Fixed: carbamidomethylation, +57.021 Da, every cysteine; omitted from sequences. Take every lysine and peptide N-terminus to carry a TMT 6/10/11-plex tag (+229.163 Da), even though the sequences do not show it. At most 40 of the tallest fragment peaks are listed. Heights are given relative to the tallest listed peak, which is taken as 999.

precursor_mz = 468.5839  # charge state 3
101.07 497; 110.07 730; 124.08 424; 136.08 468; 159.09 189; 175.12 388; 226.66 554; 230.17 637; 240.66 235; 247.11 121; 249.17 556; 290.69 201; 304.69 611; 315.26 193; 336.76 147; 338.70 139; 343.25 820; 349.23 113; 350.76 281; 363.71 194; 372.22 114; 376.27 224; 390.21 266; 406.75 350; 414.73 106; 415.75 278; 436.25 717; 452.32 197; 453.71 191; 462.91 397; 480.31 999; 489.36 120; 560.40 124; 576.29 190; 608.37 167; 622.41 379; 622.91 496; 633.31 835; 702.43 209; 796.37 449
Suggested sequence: LHQYGWNTR
Chance of being right: 0.99
Mods: only the fixed ones
Elemental formula: C61[13C]4H95N18[15N]O16
Calculated mass: 1402.7309 Da
Matched intensity: 60%
Bonds covered: 7 of 8
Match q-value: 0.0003
Measured neutral mass: 1402.730 Da
Fragment annotation: imm. Q at 101.07, imm. H at 110.07, imm. Y at 136.08, imm. W at 159.09, y1 at 175.12, whole tag at 230.17, b2²⁺ at 240.66, b3²⁺ at 304.69, a1 at 315.26, b1 at 343.25, y3 at 390.21, b5²⁺ at 414.73, a2 at 452.32, y7-H2O²⁺ at 453.71, parent-NH3³⁺ at 462.91, b2 at 480.31, y4 at 576.29, b3 at 608.37, y5 at 633.31, y6 at 796.37

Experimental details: Sample source (organism): Oceanidesulfovibrio marinus. The sample: run type: fraction series; strain: CS1; material: cells. Cleavage enzyme: trypsin. Fragmentation by HCD; spectra measured on Q Exactive Plus.